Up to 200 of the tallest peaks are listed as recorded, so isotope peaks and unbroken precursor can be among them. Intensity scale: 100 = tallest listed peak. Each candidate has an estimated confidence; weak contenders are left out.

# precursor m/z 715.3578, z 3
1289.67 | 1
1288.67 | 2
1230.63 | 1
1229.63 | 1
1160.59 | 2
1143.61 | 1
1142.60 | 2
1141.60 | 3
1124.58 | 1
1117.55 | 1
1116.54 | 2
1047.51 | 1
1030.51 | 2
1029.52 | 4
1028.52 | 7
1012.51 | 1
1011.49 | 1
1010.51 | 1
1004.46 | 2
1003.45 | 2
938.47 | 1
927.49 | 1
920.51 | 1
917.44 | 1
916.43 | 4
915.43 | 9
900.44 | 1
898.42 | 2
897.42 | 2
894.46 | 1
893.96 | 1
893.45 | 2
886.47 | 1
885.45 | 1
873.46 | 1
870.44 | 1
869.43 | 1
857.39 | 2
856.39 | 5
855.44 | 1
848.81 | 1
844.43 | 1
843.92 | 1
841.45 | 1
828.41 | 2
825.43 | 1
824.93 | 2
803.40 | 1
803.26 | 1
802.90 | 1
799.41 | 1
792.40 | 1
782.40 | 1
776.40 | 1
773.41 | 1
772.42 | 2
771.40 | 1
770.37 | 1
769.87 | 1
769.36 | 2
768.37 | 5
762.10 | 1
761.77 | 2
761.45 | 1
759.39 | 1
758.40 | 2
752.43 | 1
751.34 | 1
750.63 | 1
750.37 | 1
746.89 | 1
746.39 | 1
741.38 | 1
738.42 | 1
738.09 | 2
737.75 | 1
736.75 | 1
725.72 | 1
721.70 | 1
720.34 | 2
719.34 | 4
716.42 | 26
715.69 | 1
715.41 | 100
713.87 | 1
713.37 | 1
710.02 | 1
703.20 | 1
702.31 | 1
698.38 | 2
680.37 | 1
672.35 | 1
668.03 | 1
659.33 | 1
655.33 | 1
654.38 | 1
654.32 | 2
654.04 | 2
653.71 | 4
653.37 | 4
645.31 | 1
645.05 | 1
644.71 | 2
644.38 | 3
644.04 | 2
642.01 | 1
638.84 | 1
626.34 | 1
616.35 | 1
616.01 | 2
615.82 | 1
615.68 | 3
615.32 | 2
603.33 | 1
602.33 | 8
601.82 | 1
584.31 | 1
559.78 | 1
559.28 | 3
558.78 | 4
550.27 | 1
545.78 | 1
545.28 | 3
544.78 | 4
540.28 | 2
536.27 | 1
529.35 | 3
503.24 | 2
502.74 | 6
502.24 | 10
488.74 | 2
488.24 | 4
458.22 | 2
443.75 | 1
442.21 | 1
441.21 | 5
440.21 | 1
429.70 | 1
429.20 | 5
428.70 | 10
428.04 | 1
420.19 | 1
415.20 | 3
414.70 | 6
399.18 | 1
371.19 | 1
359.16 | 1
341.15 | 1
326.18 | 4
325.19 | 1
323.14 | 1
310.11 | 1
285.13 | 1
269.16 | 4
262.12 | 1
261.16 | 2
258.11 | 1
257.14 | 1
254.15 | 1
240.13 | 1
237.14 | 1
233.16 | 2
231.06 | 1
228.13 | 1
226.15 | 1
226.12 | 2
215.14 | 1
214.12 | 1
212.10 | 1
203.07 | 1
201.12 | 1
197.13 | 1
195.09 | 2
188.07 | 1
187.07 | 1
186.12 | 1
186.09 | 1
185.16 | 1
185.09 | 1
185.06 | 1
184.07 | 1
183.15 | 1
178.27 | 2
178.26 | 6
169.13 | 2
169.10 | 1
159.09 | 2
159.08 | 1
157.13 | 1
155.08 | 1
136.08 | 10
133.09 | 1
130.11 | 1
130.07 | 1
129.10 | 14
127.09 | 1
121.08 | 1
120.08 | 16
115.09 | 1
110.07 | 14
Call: DDKVNFHFILFNNVDGHL [99%]
PTMs: none; Chemical formula: C99H142N26O28; Calculated mass: 2143.0487 Da; Precursor mass error: +1.3 ppm; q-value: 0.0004; Organism: Homo sapiens; Order not shown by the fragments: N5-F6, H17-L18
Ions assigned: [(120.08, "imm F"), (110.07, "imm H"), (428.70, "b7^2+"), (502.24, "b8^2+"), (915.43, "y8"), (1028.52, "y9"), (502.74, "b8^2+ isotope"), (441.21, "y4"), (768.37, "y7"), (856.39, "b7"), (429.20, "b7^2+ isotope"), (1029.52, "y9 isotope"), (916.43, "y8 isotope"), (269.16, "y2"), (326.18, "y3"), (558.78, "b9^2+"), (719.34, "b6"), (1141.60, "y10"), (559.28, "b9^2+ isotope"), (233.16, "int(FI-CO)"), (769.36, "y7 isotope"), (1142.60, "y10 isotope"), (654.32, "y6"), (458.22, "b4"), (897.42, "y8-H2O"), (540.28, "y5"), (1288.67, "y11"), (857.39, "b7 isotope"), (1116.54, "b9"), (893.45, "y15^2+"), (615.32, "b10^2+"), (720.34, "b6 isotope"), (261.16, "int(FI)"), (195.09, "int(GH)"), (503.24, "b8^2+ 2nd isotope"), (442.21, "y4 isotope"), (310.11, "int(DGH)"), (1010.51, "y9-H2O"), (1289.67, "y11 isotope"), (285.13, "int(FH)"), (1011.49, "y9-NH3"), (1117.55, "b9 isotope"), (713.87, "y12^2+ isotope"), (802.90, "b13^2+"), (1230.63, "b10 isotope"), (429.70, "b7^2+ 2nd isotope"), (655.33, "y6 isotope"), (550.27, "b9-NH3^2+"), (1229.63, "b10"), (440.21, "b4-H2O"), (1143.61, "y10 2nd isotope"), (751.34, "y7-NH3"), (615.82, "b10^2+ isotope"), (713.37, "y12^2+"), (844.43, "y14^2+ isotope"), (186.12, "int(VN-CO)"), (843.92, "y14^2+"), (203.07, "a2"), (917.44, "y8 2nd isotope"), (212.10, "y4-H2O^2+"), (399.18, "int(NFH)"), (262.12, "int(NF)"), (893.96, "y15^2+ isotope"), (341.15, "b3-H2O"), (121.08, "imm F isotope"), (214.12, "int(VN)"), (702.31, "b6-NH3"), (559.78, "b9^2+ 2nd isotope"), (803.40, "b13^2+ isotope"), (231.06, "b2"), (257.14, "int(FH-CO)"), (359.16, "b3"), (1124.58, "y10-NH3"), (420.19, "b7-NH3^2+"), (894.46, "y15^2+ 2nd isotope"), (770.37, "y7 2nd isotope")]

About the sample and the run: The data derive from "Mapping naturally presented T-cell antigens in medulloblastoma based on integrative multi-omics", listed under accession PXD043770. The sample was sourced from Homo sapiens. Recorded for this sample: material: brain tumor tissue; clinical group: medulloblastoma; extract: HLA class II immunoprecipitation (Tü39 and L243). Data were acquired on peptides that had not been treated with a protease. Fragment spectra were generated by HCD and measured on Orbitrap Fusion Lumos.